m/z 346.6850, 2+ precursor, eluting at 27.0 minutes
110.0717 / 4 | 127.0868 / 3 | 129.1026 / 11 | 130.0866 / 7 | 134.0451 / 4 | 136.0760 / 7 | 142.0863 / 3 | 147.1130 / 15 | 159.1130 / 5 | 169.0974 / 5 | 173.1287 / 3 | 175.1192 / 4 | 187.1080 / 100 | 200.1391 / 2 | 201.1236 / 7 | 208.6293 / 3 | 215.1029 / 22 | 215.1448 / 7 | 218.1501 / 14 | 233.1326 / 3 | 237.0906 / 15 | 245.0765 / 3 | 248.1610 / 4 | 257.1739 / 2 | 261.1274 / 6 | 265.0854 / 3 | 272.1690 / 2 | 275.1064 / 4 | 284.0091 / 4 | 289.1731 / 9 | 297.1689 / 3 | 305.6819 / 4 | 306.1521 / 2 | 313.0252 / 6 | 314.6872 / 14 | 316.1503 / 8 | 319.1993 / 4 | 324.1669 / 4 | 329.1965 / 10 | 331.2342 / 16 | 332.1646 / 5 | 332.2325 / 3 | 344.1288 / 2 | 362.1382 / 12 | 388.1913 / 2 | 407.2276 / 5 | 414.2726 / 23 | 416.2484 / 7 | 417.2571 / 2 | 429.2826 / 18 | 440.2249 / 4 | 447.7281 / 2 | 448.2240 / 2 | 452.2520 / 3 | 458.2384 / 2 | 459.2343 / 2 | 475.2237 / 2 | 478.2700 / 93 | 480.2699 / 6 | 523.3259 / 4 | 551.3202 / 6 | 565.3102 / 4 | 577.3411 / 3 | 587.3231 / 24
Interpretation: DVM[Oxidation]LAK (firm, 99%)
Modifications: oxidation on M3 | Theoretical neutral mass: 691.3575 Da | Cleavages seen: 5 of 5 | From protein: DNA replication licensing factor MCM5 (MCM5, P33992) | Position in protein: 529-534 | Taxon: Homo sapiens | Measured neutral mass: 691.355 Da | Residues the ladder does not order: none
Identified fragments:
- 147.11: y(1)+
- 218.15: y(2)+
- 331.23: y(3)+
- 478.27: y(4)+
- 577.34: y(5)+
- 289.17: y(5)++
- 215.10: b(2)+
- 362.14: b(3)+
- 475.22: b(4)+
- 129.10: y(1)-H2O+
- 130.09: y(1)-NH3+
- 200.14: y(2)-H2O+
- 201.12: y(2)-NH3+
- 414.27: y(4)-CH4SO+
- 257.17: y(5)-CH4SO++
- 344.13: b(3)-H2O+
- 187.11: a(2)+
- 314.69: parent-CH4SO++
- 233.13: int(M[Oxidation]L-CO)
- 261.13: int(M[Oxidation]L)
- 332.16: int(M[Oxidation]LA)

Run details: The sample originates from Homo sapiens. Proteins were proteolysed with trypsin. Method used for fragmentation: HCD.